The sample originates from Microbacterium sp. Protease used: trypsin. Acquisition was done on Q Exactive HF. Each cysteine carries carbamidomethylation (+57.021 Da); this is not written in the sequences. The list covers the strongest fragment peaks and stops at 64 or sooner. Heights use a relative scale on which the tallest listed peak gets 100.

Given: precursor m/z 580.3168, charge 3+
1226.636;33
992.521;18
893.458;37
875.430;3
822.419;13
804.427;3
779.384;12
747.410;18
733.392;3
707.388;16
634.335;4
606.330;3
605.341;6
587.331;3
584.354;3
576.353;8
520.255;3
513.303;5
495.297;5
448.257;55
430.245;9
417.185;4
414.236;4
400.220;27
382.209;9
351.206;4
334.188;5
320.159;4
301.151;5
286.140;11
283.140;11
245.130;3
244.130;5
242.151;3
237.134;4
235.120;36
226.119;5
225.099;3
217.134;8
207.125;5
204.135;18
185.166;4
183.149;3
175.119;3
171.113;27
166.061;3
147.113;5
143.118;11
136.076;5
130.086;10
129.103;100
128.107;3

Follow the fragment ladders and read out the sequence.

The precursor's neutral mass is 1737.929 Da, given m/z 580.3168 and charge 3+.

y ions, from the C-terminus, starting at water plus a proton (19.018):
y1 147.113: +128.095 = K
y2 204.135: +57.022 = G
y3 351.206: +147.071 = F
y4 448.257: +97.051 = P
y5 576.353: +128.096 = K
y6 707.388: +131.035 = M
y7 822.419: +115.031 = D
y8 893.458: +71.039 = A
y9 992.521: +99.063 = V
y11 1226.636: +234.115 = possibly A + Y, or F + S, or H + P (order not shown)
MH+ exceeds the last y ion by 512.30, corresponding to a gap, left open

Beginning at a proton (1.007), read the b ions from the N-terminus:
b2 171.113: +170.106 = possibly A + V, or G + L/I (order not shown)
b3 286.140: +115.027 = D
b4 414.236: +128.096 = K
b5 513.303: +99.067 = V
b7 747.410: +234.107 = possibly A + Y, or F + S, or H + P (order not shown)

From these steps alone: [170.106]DKV[234.107]VADMKPFGK.

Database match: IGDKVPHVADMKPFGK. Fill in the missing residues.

- IG: calculated 170.106, observed 170.106
- PH: calculated 234.112, observed 234.107
Peptide mass: 1737.924 Da (calculated).

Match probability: 99%
Ion assignments:
ion	m/z
y1-H2O	129.10
y1-NH3	130.09
a2	143.12
y1	147.11
b2	171.11
y2	204.14
internal PH-CO	207.13
internal PF-CO	217.13
internal PH	235.12
internal HV	237.13
internal DK	244.13
internal PF	245.13
b3	286.14
internal GDK	301.15
internal VPH	334.19
y3	351.21
internal GDKV	400.22
b4	414.24
y4-H2O	430.25
y4	448.26
b5-H2O	495.30
b5	513.30
internal PHVAD	520.26
y5	576.35
y6	707.39
b7	747.41
y15-H2O++	804.43
y7	822.42
y8-H2O	875.43
y8	893.46
y9	992.52
y11	1226.64